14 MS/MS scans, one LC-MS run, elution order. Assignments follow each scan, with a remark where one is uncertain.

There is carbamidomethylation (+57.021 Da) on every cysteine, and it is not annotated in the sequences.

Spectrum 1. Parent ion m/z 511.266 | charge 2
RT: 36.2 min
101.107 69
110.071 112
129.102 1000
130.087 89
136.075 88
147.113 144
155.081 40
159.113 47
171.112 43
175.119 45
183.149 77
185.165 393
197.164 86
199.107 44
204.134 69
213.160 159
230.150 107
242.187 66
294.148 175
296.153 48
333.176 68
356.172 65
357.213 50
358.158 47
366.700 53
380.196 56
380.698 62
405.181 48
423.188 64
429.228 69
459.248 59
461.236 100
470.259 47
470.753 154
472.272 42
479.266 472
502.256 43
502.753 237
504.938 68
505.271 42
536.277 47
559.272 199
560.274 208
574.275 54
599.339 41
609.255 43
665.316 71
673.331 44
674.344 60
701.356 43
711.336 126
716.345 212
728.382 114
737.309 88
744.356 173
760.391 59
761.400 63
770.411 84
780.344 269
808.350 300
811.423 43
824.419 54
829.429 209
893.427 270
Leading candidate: KLDEIEM(ox)K (0.99)
Mods: oxidation on M7
Matched intensity: 52%
Labelled peaks:
a1: 101.107
y1-H2O: 129.102
y1-NH3: 130.087
y1: 147.113
y2-CH4SO: 230.150
b2: 242.187
y2: 294.148
b3: 357.213
int. LDE: 358.158
y3-H2O: 405.181
y3: 423.188
y4-CH4SO: 472.272
parent-CH4SO++: 479.266
parent-H2O++: 502.256
parent-NH3++: 502.753
y4: 536.277
b5: 599.339
y5: 665.316
y6-CH4SO: 716.345
b6: 728.382
y6: 780.344
b7-CH4SO: 811.423
y7-CH4SO: 829.429
y7: 893.427

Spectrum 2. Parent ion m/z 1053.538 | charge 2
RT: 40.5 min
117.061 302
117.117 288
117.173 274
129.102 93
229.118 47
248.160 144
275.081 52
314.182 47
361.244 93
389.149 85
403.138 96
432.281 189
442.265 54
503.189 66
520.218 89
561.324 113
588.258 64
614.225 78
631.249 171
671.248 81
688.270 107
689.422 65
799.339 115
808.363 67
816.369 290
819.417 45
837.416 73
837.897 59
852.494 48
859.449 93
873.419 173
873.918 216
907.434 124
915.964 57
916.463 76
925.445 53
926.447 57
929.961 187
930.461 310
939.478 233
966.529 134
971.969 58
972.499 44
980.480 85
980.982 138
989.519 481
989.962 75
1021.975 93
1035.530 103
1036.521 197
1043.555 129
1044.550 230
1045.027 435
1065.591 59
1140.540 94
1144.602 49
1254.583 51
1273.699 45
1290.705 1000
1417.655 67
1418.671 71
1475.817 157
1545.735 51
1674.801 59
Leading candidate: VECNQGKPQVNYKEAITK (0.99)
Mods: only the fixed ones
Matched intensity: 65%
Labelled peaks:
y1-H2O: 129.102
b2: 229.118
y2: 248.160
int. CN: 275.081
int. QGK: 314.182
y3: 361.244
b3: 389.149
int. CNQ: 403.138
y4: 432.281
int. KEAI: 442.265
b4: 503.189
y5: 561.324
b5-NH3: 614.225
b5: 631.249
b6-NH3: 671.248
b6: 688.270
y6: 689.422
b7-NH3: 799.339
b7: 816.369
b14++: 837.897
y7: 852.494
b15++: 873.419
b15++ isotope: 873.918
b16++: 929.961
y16-H2O++: 930.461
y16++: 939.478
y8: 966.529
b17-NH3++: 971.969
b17++: 980.480
b17++ isotope: 980.982
parent-NH3++: 1045.027
y9: 1065.591
b10: 1140.540
b11: 1254.583
y11: 1290.705
b12: 1417.655
b12 isotope: 1418.671
y13: 1475.817
b13: 1545.735
b14: 1674.801

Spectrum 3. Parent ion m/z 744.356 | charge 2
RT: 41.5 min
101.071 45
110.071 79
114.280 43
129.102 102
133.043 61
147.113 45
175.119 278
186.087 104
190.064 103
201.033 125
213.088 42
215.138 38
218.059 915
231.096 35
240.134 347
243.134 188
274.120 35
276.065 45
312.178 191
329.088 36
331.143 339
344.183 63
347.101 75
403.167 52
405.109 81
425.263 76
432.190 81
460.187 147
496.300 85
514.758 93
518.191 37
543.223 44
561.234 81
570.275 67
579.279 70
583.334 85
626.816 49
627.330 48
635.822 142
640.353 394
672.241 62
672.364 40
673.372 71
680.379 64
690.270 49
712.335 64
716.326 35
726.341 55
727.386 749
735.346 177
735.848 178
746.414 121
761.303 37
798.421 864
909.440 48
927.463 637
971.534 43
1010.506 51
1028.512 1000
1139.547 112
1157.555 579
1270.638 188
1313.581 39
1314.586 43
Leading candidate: GCLETEASGSALHR (0.90)
Mods: only the fixed ones
Matched intensity: 83%
Labelled peaks:
imm. H: 110.071
imm. C(cam): 133.043
y1: 175.119
a2: 190.064
int. ET-H2O: 213.088
int. LE-CO: 215.138
b2: 218.059
int. ET: 231.096
int. LE: 243.134
int. CL: 274.120
y2: 312.178
b3: 331.143
int. LET: 344.183
int. CLE: 403.167
y3: 425.263
a4: 432.190
b4: 460.187
y4: 496.300
y10++: 514.758
b5-H2O: 543.223
b5: 561.234
y11-H2O++: 570.275
y11++: 579.279
y5: 583.334
y12-H2O++: 626.816
y12++: 635.822
y6: 640.353
b6: 690.270
y7: 727.386
parent-H2O++: 735.346
parent-H2O++ isotope: 735.848
y8: 798.421
y9: 927.463
y10-H2O: 1010.506
y10: 1028.512
y11-H2O: 1139.547
y11: 1157.555
y12: 1270.638
b13: 1313.581
b13 isotope: 1314.586

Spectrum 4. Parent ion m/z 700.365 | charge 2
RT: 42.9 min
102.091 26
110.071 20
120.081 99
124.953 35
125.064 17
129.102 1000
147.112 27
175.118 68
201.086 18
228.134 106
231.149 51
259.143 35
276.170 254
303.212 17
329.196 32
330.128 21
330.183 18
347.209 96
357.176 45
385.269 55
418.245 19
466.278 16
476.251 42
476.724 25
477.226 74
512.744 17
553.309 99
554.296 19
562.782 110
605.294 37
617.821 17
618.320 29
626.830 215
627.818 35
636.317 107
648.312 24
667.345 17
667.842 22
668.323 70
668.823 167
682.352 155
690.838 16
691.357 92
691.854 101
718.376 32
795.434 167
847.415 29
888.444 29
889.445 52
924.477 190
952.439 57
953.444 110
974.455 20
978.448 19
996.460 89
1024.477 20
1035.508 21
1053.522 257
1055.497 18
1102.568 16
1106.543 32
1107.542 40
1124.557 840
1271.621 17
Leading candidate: FKAEELESYRK (0.99)
Mods: none
Matched intensity: 74%
Labelled peaks:
imm. F: 120.081
y1-H2O: 129.102
y1: 147.112
int. AE: 201.086
b2-NH3: 259.143
b2: 276.170
y2: 303.212
b3-H2O: 329.196
int. AEE: 330.128
b3-NH3: 330.183
b3: 347.209
y3: 466.278
b4: 476.251
y4: 553.309
y9++: 562.782
b5: 605.294
y10-H2O++: 617.821
y10-NH3++: 618.320
y10++: 626.830
y5: 682.352
parent-H2O++: 691.357
parent-NH3++: 691.854
b6: 718.376
y6: 795.434
b7: 847.415
y7: 924.477
y8-H2O: 1035.508
y8: 1053.522
y9-H2O: 1106.543
y9-H2O isotope: 1107.542
y9: 1124.557

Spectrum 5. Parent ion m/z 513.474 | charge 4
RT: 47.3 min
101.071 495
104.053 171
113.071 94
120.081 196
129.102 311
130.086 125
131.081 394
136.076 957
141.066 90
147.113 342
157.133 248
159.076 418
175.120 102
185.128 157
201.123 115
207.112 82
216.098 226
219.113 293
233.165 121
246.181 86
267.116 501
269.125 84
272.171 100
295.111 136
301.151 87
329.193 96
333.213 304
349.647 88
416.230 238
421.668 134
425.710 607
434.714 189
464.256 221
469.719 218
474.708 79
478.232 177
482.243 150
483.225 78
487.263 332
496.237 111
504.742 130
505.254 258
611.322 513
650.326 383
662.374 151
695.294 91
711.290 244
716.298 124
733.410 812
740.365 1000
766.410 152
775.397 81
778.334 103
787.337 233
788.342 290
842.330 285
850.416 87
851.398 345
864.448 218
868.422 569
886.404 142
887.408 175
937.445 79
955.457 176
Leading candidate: NTCYDADTTPHAHFLCK (0.90)
Mods: only the fixed ones
Matched intensity: 16%
Labelled peaks:
imm. F: 120.081
y1-H2O: 129.102
y1-NH3: 130.086
imm. Y: 136.076
y1: 147.113
b2: 216.098
y8++: 505.254
y6: 775.397
Likely also present: ASQEFMSVK/2 at m/z 513.75, with b2 159.076, y2 246.181, y3 333.213, y4 464.256, y5 611.322, y6 740.365, y7 868.422, y8 955.457

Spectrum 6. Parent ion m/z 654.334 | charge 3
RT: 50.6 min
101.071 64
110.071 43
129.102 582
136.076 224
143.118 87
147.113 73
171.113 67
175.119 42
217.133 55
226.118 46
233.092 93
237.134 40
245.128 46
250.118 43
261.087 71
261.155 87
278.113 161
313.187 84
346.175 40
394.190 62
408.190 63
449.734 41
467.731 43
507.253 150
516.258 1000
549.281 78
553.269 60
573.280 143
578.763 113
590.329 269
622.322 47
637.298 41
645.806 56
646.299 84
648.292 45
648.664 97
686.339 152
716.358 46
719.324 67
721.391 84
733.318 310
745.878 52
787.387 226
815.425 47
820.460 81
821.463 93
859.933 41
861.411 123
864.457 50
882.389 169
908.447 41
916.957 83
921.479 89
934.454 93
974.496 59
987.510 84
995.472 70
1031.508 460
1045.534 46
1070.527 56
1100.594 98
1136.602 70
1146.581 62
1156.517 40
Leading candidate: KNDLTGSVTAIKPDEMNK (0.90)
Mods: none
Matched intensity: 28%
Labelled peaks:
y1-H2O: 129.102
y1: 147.113
b2-NH3: 226.118
y2: 261.155
b9-H2O++: 449.734
parent-NH3+++: 648.664
b7: 716.358
y6: 733.318
y14++: 745.878
b8: 815.425
y16++: 859.933
y7: 861.411
y17-NH3++: 908.447
y17++: 916.957
y8: 974.496
b10: 987.510
y9: 1045.534
b11: 1100.594
y10: 1146.581
Likely also present: YNPFTHTICR/2 at m/z 654.81, with y1 175.119, b2 278.113, y4 549.281, y5 686.339, y6 787.387, y7 934.454, y8 1031.508

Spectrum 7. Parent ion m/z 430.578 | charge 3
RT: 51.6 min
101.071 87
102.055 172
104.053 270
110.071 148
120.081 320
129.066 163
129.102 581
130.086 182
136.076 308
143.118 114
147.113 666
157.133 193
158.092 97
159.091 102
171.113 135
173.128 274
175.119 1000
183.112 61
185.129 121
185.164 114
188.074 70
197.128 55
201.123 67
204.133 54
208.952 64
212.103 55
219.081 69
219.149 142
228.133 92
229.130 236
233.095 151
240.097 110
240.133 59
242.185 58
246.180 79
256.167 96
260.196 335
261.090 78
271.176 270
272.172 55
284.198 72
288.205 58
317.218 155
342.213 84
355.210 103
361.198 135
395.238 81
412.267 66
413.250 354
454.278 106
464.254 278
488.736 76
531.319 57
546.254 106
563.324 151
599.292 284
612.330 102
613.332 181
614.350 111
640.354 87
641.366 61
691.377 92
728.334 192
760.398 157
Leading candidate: EKIVEGAVSMVK (0.90)
Mods: none
Matched intensity: 24%
Labelled peaks:
a1: 102.055
imm. M: 104.053
y1-H2O: 129.102
y1-NH3: 130.086
y1: 147.113
b2-H2O: 240.133
y2: 246.180
y4: 464.254
y5: 563.324
y7: 691.377

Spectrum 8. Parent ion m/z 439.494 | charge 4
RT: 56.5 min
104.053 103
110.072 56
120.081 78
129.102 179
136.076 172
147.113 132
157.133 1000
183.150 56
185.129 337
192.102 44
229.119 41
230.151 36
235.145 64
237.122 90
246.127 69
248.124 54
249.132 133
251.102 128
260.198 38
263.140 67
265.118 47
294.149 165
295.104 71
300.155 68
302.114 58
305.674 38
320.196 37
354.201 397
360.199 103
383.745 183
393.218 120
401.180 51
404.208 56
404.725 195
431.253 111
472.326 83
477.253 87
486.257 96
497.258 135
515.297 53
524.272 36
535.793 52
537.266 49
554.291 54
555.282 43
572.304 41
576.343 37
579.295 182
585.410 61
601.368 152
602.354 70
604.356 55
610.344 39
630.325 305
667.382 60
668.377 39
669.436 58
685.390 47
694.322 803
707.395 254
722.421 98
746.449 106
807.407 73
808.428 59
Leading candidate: QKDLSIVYTPLHGAGR (0.99)
Mods: none
Matched intensity: 27%
Labelled peaks:
imm. H: 110.072
b2-H2O++: 120.081
imm. Y: 136.076
y5++: 249.132
y6++: 305.674
y7++: 354.201
y4: 360.199
y8++: 404.725
y9-H2O++: 477.253
y9++: 486.257
y5: 497.258
y10++: 535.793
b5-H2O: 554.291
b5-NH3: 555.282
b5: 572.304
y6: 610.344
b6-H2O: 667.382
b6: 685.390
y7: 707.395
Likely also present: ALDWVM(ox)K/2 at m/z 439.73, with y1 147.113, b2 185.129, y2 294.149, b3 300.155, y3 393.218, y4 579.295, y5 694.322, y6 807.407

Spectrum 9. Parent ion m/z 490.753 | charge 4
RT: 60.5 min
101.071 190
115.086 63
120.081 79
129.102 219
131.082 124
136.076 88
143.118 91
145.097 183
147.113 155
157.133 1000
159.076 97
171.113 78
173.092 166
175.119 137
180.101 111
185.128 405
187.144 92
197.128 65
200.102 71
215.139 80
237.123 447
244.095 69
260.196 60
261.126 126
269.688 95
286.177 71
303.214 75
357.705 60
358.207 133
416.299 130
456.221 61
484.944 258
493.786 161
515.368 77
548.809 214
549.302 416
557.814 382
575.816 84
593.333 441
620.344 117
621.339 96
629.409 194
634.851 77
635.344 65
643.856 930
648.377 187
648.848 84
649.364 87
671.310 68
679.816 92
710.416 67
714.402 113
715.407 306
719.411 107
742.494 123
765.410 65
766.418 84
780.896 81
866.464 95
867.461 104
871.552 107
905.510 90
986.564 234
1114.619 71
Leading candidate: SAVAAAMNHFGVTEADLKK (0.55)
Labelled peaks:
imm. F: 120.081
y1-H2O: 129.102
a2: 131.082
y1: 147.113
b2: 159.076
y14++: 780.896

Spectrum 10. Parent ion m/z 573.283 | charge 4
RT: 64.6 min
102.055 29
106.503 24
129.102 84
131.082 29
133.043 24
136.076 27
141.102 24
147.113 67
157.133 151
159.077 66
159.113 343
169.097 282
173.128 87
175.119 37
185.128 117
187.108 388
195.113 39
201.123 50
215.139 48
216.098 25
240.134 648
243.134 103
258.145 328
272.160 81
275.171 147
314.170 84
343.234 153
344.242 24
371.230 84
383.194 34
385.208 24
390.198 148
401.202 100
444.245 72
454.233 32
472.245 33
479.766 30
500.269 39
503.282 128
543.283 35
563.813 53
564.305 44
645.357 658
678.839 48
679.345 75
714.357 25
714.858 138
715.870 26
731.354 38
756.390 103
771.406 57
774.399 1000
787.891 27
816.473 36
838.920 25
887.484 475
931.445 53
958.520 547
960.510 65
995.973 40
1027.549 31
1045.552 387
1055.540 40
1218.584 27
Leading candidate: VSLEGETIDKIDANCGYIHR (0.90)
Mods: only the fixed ones
Matched intensity: 26%
Labelled peaks:
imm. E: 102.055
imm. C(cam): 133.043
imm. Y: 136.076
a2: 159.113
b2-H2O: 169.097
y1: 175.119
b2: 187.108
int. GETI: 401.202
int. DKID: 472.245
y5: 645.357
y12++: 731.354
y13++: 787.891
y16++: 931.445
y17++: 995.973
b10-NH3: 1055.540
y10: 1218.584

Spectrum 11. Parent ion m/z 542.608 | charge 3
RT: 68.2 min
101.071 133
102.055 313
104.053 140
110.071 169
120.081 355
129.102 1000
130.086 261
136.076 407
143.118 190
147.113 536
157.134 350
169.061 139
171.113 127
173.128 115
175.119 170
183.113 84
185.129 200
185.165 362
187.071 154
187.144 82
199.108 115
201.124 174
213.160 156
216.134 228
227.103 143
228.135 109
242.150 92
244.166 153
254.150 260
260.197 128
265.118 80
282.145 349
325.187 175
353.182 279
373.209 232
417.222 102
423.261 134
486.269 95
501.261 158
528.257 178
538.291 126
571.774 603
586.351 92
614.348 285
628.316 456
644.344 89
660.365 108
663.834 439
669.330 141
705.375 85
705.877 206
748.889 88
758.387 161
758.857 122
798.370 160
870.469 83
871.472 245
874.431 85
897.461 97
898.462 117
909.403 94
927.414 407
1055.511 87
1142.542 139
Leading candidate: EGLALSKEEMDYLK (0.99)
Mods: none
Matched intensity: 63%
Labelled peaks:
a1: 102.055
imm. M: 104.053
y1-H2O: 129.102
y1-NH3: 130.086
imm. Y: 136.076
int. GL-CO: 143.118
y1: 147.113
int. LA-CO: 157.134
b2-H2O: 169.061
int. GL: 171.113
int. LS-CO: 173.128
int. LS-H2O: 183.113
int. LA: 185.129
b2: 187.071
int. LS: 201.124
int. SK: 216.134
int. GLA: 242.150
y2: 260.197
b3-H2O: 282.145
b4-H2O: 353.182
y3: 423.261
y8++: 528.257
y4: 538.291
y9++: 571.774
y10++: 628.316
y11++: 663.834
y5: 669.330
y13++: 748.889
y6: 798.370
y7-H2O: 909.403
y7: 927.414
y8: 1055.511
y9: 1142.542

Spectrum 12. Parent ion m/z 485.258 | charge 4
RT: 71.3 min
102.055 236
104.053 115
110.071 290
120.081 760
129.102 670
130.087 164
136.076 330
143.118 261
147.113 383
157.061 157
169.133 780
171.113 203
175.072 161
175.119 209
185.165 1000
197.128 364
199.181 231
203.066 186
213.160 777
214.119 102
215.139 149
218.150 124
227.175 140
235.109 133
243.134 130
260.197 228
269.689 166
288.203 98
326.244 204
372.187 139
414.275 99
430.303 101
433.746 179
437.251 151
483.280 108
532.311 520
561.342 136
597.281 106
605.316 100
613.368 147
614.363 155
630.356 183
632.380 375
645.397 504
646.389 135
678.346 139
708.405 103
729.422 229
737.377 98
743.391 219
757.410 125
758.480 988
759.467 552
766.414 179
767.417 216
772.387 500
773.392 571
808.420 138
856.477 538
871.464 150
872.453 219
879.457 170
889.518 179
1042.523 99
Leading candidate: FKIEPNEDVHVNDLIR (0.90)
Mods: none
Matched intensity: 14%
Labelled peaks:
imm. E: 102.055
imm. H: 110.071
imm. F: 120.081
y1: 175.119
y2: 288.203
y7++: 433.746
y8++: 483.280
y10++: 605.316
y5: 630.356
y6: 729.422
Likely also present: VAELYAAFEKDAK/3 at m/z 485.59, with y1 147.113, b2 171.113, y2 218.150, y6 737.377, y7 808.420, y8 879.457, y9 1042.523

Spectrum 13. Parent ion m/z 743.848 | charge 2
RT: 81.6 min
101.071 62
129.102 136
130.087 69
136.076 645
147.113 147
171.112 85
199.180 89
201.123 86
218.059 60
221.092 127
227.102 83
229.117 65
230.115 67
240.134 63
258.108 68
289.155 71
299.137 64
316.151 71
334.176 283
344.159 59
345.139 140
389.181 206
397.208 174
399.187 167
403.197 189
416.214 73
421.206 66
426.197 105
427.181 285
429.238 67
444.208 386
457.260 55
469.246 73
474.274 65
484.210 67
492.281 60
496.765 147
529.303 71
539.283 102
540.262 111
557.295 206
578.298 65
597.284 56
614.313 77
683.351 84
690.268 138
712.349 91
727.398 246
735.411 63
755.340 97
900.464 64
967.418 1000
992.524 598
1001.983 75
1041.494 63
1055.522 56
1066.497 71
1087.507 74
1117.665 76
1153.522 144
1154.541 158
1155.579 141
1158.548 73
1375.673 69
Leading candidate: YGISVPDGSAFDMK (0.90)
Mods: none
Matched intensity: 36%
Labelled peaks:
y1-H2O: 129.102
y1-NH3: 130.087
imm. Y: 136.076
y1: 147.113
b2: 221.092
b3: 334.176
int. SVPD: 399.187
b4-H2O: 403.197
b4: 421.206
y9++: 484.210
y7: 755.340
y9: 967.418
y10: 1066.497
y11: 1153.522

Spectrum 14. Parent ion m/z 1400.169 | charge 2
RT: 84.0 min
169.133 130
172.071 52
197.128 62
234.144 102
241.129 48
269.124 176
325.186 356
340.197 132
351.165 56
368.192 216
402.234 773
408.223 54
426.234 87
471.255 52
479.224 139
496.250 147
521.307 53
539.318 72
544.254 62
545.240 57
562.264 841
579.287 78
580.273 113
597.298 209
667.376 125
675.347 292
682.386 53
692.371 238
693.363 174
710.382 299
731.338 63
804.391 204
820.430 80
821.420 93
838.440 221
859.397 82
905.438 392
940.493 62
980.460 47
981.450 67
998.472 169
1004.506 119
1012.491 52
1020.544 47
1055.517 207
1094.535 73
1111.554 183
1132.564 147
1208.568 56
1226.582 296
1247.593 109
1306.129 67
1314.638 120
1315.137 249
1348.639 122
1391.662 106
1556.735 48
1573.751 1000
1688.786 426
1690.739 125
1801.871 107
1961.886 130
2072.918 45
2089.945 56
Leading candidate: GNPVQTLQCIDPQTDQVTEICPASK (0.99)
Mods: only the fixed ones
Matched intensity: 91%
Labelled peaks:
int. PV-CO: 169.133
b2: 172.071
int. PV: 197.128
y2: 234.144
a3: 241.129
b3: 269.124
int. PVQ: 325.186
a4: 340.197
b4-NH3: 351.165
b4: 368.192
y4: 402.234
int. PVQT: 426.234
int. QTLQ: 471.255
b5-NH3: 479.224
b5: 496.250
int. PVQTL: 539.318
y5-H2O: 544.254
y5-NH3: 545.240
y5: 562.264
b6-H2O: 579.287
b6-NH3: 580.273
b6: 597.298
int. PVQTLQ: 667.376
y6: 675.347
a7: 682.386
b7-H2O: 692.371
b7: 710.382
y7: 804.391
b8-H2O: 820.430
b8-NH3: 821.420
b8: 838.440
y8: 905.438
b9-H2O: 980.460
y17++: 981.450
b9: 998.472
y9: 1004.506
b10-NH3: 1094.535
b10: 1111.554
y10: 1132.564
b11-H2O: 1208.568
b11: 1226.582
y11: 1247.593
y23-NH3++: 1306.129
y23++: 1314.638
y23++ isotope: 1315.137
y12: 1348.639
parent-NH3++: 1391.662
y14-NH3: 1556.735
y14: 1573.751
y15: 1688.786
y16: 1801.871
y17: 1961.886
y18-NH3: 2072.918
y18: 2089.945

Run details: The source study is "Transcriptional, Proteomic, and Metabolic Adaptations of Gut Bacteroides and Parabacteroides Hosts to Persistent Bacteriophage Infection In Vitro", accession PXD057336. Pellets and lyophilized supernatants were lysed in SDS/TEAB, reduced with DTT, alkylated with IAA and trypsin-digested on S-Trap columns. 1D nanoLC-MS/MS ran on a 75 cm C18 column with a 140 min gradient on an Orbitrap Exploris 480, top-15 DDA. The sample was digested using trypsin. Data were collected with HCD fragmentation on Orbitrap Exploris 480.